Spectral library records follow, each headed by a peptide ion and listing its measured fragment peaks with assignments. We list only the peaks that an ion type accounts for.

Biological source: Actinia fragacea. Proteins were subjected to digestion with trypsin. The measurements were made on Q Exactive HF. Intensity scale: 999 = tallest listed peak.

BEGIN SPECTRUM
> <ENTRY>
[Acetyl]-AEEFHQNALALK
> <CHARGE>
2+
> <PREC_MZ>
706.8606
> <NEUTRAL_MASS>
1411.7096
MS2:
[102.055,244] = E immonium
[110.071,622] = H immonium
[114.055,199] = b1
[129.102,625] = y1-H2O
[130.086,344] = y1-NH3
[147.112,999] = y1
[186.087,429] = internal-NA
[243.096,352] = b2
[259.092,206] = internal-EE
[260.196,480] = y2
[299.171,315] = internal-NAL
[331.233,297] = y3
[372.138,361] = b3
[447.761,300] = y8++
[757.452,212] = y7
[894.514,292] = y8
[898.366,289] = b7
[969.403,743] = b8
[1082.486,410] = b9
[1153.522,579] = b10
END SPECTRUM
P(correct): 99%

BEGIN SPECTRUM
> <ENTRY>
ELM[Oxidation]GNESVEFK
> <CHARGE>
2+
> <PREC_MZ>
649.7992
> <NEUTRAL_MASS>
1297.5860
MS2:
[102.055,218] = a1
[120.081,126] = F immonium
[129.102,260] = y1-H2O
[130.086,168] = y1-NH3
[147.112,488] = y1
[215.139,587] = a2
[243.134,254] = b2
[294.180,606] = y2
[319.106,93] = internal-M[Oxidation]GN
[372.158,681] = b3-H2O
[405.213,239] = y3-H2O
[423.223,298] = y3
[522.292,145] = y4
[609.328,274] = y5
[672.265,160] = b6-H2O
[738.365,265] = y6
[852.405,155] = y7
[909.426,999] = y8
[992.466,176] = y9-CH4SO
[1038.457,166] = y9-H2O
[1056.467,174] = y9
END SPECTRUM
P(correct): 99%

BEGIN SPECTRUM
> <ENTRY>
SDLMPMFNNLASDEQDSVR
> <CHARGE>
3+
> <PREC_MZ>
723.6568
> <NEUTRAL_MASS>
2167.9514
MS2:
[104.053,98] = M immonium
[120.081,165] = F immonium
[157.133,99] = internal-LA-CO
[175.119,194] = y1
[185.128,110] = internal-LA
[201.105,100] = internal-MP-CO
[201.123,201] = internal-DL-CO
[203.066,248] = b2
[229.100,157] = internal-MP
[229.117,165] = internal-DL
[288.155,128] = a3
[316.149,999] = b3
[361.217,130] = y3
[376.167,117] = internal-PMF
[476.244,136] = y4
[490.209,117] = internal-PMFN
[604.252,198] = internal-PMFNN
[604.304,216] = y5
[733.345,298] = y6
[848.369,209] = y7
[935.405,787] = y8
[988.428,124] = y9-H2O
[1006.441,786] = y9
[1119.523,95] = y10
END SPECTRUM
P(correct): 99%

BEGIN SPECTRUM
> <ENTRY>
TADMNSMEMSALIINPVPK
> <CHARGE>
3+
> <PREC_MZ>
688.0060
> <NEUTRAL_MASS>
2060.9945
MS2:
[102.055,129] = E immonium
[104.053,566] = M immonium
[129.102,112] = y1-H2O
[145.097,366] = a2
[147.112,159] = y1
[173.091,283] = b2
[199.180,263] = internal-LI-CO
[226.154,165] = y2-H2O
[227.174,191] = internal-LI
[228.133,199] = internal-IN
[244.165,999] = y2
[272.160,103] = internal-SAL
[288.117,246] = b3
[311.170,235] = internal-NPV
[325.186,165] = internal-INP
[341.217,139] = internal-IIN
[424.253,224] = internal-INPV
[440.285,465] = y4
[554.328,437] = y5
[667.411,837] = y6
[780.495,708] = y7
[880.314,144] = b8
[893.577,381] = y8
[964.616,157] = y9
[1051.647,201] = y10
[1151.408,103] = b11-H2O
END SPECTRUM
P(correct): 99%